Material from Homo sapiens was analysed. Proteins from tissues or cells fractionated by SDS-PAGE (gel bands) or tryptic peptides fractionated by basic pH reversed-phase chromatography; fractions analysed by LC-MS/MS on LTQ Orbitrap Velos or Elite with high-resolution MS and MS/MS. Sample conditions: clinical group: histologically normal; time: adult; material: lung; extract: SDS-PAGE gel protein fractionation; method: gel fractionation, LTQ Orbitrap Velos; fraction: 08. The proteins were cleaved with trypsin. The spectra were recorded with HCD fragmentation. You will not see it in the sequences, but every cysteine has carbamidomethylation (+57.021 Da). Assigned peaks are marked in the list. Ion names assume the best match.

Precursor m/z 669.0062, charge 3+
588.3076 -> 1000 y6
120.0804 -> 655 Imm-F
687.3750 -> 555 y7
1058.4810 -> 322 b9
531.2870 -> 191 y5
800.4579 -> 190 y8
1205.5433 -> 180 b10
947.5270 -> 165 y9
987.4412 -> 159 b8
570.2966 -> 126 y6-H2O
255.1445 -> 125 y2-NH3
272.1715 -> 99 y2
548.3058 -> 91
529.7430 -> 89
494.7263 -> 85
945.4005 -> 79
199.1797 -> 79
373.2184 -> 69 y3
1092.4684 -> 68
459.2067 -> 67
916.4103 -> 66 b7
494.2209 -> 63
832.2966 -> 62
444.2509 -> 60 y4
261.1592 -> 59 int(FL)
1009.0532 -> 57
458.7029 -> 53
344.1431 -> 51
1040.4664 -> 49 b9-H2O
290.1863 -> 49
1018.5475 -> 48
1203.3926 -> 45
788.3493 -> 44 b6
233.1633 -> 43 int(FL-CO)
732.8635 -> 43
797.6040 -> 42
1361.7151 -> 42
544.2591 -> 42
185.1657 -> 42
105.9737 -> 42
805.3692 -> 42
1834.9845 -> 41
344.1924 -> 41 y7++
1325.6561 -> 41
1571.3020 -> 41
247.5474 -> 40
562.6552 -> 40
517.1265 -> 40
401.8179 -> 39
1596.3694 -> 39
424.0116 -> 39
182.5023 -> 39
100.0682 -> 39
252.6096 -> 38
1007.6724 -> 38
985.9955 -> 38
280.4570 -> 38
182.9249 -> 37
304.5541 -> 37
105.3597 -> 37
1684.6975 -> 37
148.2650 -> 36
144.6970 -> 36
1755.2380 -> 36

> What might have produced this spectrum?
[Carbamyl]-LLEMEEQAAFLVGSATPR
Est. probability: 99%

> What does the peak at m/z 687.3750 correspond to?
Ion: y7. m/z: 687.3750. Corresponds to the last 7 residues (VGSATPR), charge 1+.